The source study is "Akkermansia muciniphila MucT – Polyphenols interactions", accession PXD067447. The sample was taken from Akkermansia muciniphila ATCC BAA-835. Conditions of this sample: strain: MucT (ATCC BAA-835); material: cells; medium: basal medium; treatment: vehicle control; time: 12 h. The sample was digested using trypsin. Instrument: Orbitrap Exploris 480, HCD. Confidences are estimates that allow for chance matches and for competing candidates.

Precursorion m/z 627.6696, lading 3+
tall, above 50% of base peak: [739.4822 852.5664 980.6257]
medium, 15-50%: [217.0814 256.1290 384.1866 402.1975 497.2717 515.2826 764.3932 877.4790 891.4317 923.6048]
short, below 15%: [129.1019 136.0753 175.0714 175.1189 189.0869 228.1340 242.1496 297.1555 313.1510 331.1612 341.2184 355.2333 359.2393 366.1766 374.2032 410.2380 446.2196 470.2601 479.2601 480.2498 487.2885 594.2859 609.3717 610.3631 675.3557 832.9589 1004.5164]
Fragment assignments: 764.3932 [y7]; 891.4317 [b7]; 877.4790 [y8]; 217.0814 [b2]; 594.2859 [y5]; 189.0869 [a2]; 832.9589 [y14(2+)]; 242.1496 [internal GIA]; 1004.5164 [b8]; 446.2196 [b7(2+)]; 355.2333 [internal QIL]; 136.0753 [Y immonium]; 129.1019 [y1-H2O]
Top hit: SEYIRNQILGIADNFK [0.90]
Error: +4.1 ppm; Backbone bonds with an ion: 5 of 15; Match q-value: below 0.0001; Species: Akkermansia muciniphila; Precursor neutral mass: 1879.987 Da
Likely co-fragmented peptide: SSVGALLPGIAIR, charge 2, m/z 627.38; its peaks: 175.0714 [b2]; 175.1189 [y1]; 331.1612 [b4]; 359.2393 [y3]; 402.1975 [b5]; 515.2826 [b6]; 739.4822 [y7]; 852.5664 [y8]; 923.6048 [y9]; 980.6257 [y10]